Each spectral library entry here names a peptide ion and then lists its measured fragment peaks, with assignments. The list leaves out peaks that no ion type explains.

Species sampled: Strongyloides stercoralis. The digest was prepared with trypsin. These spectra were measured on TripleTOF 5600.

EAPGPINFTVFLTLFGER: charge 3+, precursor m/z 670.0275
120.081 19 imm F
173.093 5 a2
175.120 3 y1
201.086 4 b2
215.139 3 int LT
233.165 5 int FL-CO
261.162 4 int FL
304.163 4 y2
361.185 29 y3
365.221 9 int PGPI
462.236 6 int NFTV
479.262 9 int PGPIN
491.230 4 y4-NH3
508.255 75 y4
547.295 3 b6-H2O
621.338 50 y5
626.330 11 int PGPINF
679.346 6 b7
722.387 100 y6
808.404 5 b8-H2O
817.456 3 y7-H2O
826.418 5 b8
835.471 50 y7
909.432 4 b9-H2O
927.448 5 b9
964.527 8 y8-H2O
982.537 76 y8
1008.521 6 b10-H2O
1009.504 4 b10-NH3
1026.528 26 b10
1081.606 15 y9
1173.595 17 b11
1182.648 6 y10
1369.721 4 b13-H2O
1789.974 10 y16-H2O
1807.970 9 y16
Reliability: secure, 99%

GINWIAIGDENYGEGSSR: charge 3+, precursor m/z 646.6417
136.076 16 imm Y
285.154 21 b3
443.241 16 a4
471.240 19 b4
535.250 19 y5
567.300 12 b5-NH3
592.272 100 y6
638.333 11 b6-NH3
655.367 24 b6
677.789 14 y13²⁺
751.423 10 b7-NH3
755.337 25 y7
869.370 14 y8
1170.467 29 y11
1183.577 12 b11
1283.560 18 y12
Reliability: secure, 99%

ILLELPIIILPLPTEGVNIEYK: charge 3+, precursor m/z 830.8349
129.102 52 y1-H2O
227.177 40 b2
437.311 48 int LPII
469.299 58 b4
550.400 38 int PIIIL
679.439 46 b6
765.417 44 y6
792.513 73 b7
822.448 32 y7
905.619 98 b8
951.479 34 y8
1018.688 34 b9
1052.513 41 y9
1131.753 39 b10
1149.579 100 y10
1359.710 67 y12
Reliability: secure, 99%